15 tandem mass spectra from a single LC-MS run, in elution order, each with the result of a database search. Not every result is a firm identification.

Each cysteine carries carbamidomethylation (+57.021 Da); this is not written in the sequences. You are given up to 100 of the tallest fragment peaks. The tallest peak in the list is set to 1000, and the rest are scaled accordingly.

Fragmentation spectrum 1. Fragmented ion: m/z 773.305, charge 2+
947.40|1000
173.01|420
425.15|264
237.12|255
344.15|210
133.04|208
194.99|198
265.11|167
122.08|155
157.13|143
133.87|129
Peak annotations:
947.40,y9
425.15,b3
237.12,a2
133.04,Imm-C(cam)
Best hit: TYCSSPGESGQCGR (low, 60%)

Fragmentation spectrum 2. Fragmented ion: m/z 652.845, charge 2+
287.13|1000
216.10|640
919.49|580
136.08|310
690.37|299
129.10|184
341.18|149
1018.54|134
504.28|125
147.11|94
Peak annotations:
147.11,y1
504.28,y5
690.37,y7
919.49,y9
1018.54,y10
216.10,b2
287.13,b3
129.10,y1-H2O
Best hit: TNAVTQSVANTAK (very high, 99%)
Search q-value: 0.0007

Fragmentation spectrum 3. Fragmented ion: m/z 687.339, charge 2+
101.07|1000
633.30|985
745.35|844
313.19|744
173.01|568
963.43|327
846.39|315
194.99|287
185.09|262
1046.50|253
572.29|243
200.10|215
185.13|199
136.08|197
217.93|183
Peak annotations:
633.30,y5
185.13,b2
313.19,b3
101.07,Imm-Q
Best hit: LAQVVDDPQCTK (high, 90%)
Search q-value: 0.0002

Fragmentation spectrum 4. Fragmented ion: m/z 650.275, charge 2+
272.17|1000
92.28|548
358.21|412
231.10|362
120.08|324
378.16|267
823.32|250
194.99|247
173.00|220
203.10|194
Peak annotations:
823.32,y7
231.10,b2
378.16,b3
203.10,a2
120.08,Imm-F
Best hit: TEFVSCPSCGR (high, 90%)
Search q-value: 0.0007

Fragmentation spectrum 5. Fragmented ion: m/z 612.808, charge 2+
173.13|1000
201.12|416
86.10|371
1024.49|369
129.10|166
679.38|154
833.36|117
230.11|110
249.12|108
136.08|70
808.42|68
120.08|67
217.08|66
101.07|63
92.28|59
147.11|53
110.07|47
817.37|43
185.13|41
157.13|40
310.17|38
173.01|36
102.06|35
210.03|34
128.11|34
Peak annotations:
147.11,y1
310.17,y2
679.38,y7
808.42,y8
1024.49,y10
201.12,b2
129.10,y1-H2O
173.13,a2
157.13,internal AL-CO
185.13,internal AL
217.08,internal SE
86.10,Imm-L/I
102.06,Imm-E
136.08,Imm-Y
Best hit: TVSEEGAGALYK (high, 90%)
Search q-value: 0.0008

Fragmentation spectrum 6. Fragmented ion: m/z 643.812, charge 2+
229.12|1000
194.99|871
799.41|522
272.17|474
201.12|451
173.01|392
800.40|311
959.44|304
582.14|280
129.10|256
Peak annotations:
799.41,y7
959.44,y8
229.12,b2
201.12,a2
Best hit: VEVCPNELGNR (high, 90%)
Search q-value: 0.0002

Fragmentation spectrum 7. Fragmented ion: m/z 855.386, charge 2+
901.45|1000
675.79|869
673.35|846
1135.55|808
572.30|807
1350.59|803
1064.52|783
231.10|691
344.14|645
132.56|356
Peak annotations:
572.30,y6
673.35,y7
901.45,y9
1064.52,y10
1135.55,y11
344.14,b3
Best hit: DVECAAYEVTPDAAAK (high, 90%)
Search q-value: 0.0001

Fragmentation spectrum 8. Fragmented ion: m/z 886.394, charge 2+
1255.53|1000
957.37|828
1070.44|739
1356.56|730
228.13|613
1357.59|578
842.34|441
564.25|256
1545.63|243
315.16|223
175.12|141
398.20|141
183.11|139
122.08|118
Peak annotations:
175.12,y1
564.25,y4
842.34,y6
957.37,y7
1070.44,y8
1255.53,y10
1356.56,y11
228.13,b2
315.16,b3
398.20,b4-H2O
Best hit: LNSTTGQIDYDEMER (very high, 99%)
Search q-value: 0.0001

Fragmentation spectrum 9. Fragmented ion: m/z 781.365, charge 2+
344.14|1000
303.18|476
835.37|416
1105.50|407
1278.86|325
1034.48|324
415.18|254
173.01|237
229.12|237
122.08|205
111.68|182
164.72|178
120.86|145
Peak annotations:
303.18,y2
835.37,y7
1034.48,y9
1105.50,y10
229.12,b2
344.14,b3
Best hit: LDDIAAQATNMDQR (high, 90%)
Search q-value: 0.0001

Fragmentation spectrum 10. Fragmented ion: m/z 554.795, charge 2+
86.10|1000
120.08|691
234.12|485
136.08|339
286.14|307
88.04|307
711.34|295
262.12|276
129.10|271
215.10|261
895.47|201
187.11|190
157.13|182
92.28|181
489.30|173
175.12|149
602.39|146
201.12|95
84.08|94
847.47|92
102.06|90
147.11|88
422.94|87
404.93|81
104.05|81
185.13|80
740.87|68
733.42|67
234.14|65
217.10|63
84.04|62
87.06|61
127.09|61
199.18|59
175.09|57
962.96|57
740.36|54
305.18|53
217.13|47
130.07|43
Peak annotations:
147.11,y1
234.14,y2
305.18,y3
489.30,y5
602.39,y6
733.42,y7
847.47,y8
262.12,b2
129.10,y1-H2O
87.06,a1
234.12,a2
157.13,internal IA-CO
185.13,internal IA
84.08,Imm-K-NH3
86.10,Imm-L/I
104.05,Imm-M
120.08,Imm-F
Best hit: NFNMIALASK (very high, 99%)
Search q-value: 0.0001

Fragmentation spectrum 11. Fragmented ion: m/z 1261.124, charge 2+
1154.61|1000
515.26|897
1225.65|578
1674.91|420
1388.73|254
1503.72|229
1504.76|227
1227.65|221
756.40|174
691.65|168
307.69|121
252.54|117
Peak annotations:
515.26,y5
756.40,y7
1154.61,y11
1225.65,y12
1388.73,y13
1503.72,y14
Best hit: IVFTEEEGIDYAPTTVQLPGGER (high, 90%)
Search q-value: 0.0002

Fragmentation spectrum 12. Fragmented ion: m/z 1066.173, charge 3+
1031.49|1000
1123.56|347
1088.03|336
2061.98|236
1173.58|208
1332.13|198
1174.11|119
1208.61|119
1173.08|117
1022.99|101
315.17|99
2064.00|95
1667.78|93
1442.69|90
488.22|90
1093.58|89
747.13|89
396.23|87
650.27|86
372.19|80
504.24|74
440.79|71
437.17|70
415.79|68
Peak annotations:
504.24,y4
2061.98,y19
1031.49,y19²⁺
1088.03,y20²⁺
1123.56,y21²⁺
1173.08,y22²⁺
1208.61,y23²⁺
315.17,b4
372.19,b5
650.27,b7
1022.99,y19-NH3²⁺
396.23,internal PGLQ
437.17,internal TGYD
1173.58,y22²⁺+i
Best hit: GGVTGYDMAVALPGLQSGEEGDAELFKENNK (high, 90%)
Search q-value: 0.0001

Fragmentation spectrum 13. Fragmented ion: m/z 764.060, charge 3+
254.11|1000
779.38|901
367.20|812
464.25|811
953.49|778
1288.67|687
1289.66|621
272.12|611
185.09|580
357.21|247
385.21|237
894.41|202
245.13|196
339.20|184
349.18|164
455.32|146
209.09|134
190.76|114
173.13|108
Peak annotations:
367.20,y3
464.25,y4
779.38,y7
894.41,y8
1288.67,y12
953.49,y17²⁺
185.09,b2
272.12,b3
385.21,b4
349.18,y3-H2O
254.11,b3-H2O
357.21,a4
245.13,internal PF
Best hit: SPSLPFMNKPALLDPSMPGYK (high, 90%)
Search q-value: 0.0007

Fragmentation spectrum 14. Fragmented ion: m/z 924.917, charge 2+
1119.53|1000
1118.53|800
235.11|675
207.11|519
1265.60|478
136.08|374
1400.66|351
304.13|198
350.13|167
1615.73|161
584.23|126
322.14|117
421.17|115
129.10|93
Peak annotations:
1118.53,y9
1265.60,y10
235.11,b2
322.14,b3
129.10,y1-H2O
304.13,b3-H2O
207.11,a2
350.13,internal SFD
421.17,internal ASFD
136.08,Imm-Y
1119.53,y9+i
Best hit: YASFDFPEEWTESLK (high, 90%)
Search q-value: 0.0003

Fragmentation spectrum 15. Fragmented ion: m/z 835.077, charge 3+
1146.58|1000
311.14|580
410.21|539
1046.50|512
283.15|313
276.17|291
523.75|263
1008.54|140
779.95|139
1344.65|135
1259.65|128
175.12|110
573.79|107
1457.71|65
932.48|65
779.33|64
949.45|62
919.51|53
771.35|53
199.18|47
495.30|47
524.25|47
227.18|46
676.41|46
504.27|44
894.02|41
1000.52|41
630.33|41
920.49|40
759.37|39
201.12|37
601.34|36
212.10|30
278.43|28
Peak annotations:
175.12,y1
276.17,y2
504.27,y4
779.33,y6
949.45,y8
1046.50,y9
523.75,y9²⁺
1344.65,b13
1457.71,b14
212.10,b3-H2O
Best hit: AASSLGDWLKEEGIPGLCDIDTR (high, 90%)
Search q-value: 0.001

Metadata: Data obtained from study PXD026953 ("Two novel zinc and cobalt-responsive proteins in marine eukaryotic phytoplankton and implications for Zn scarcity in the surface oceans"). Recorded for this sample: organism: Thalassiosira pseudonana; strain: CCMP1335; material: whole cells; treatment: zinc added (no cobalt); time: log phase; medium: EDTA-buffered trace metal seawater medium. Protein digestion was performed with trypsin. Instrument for these spectra: Q Exactive.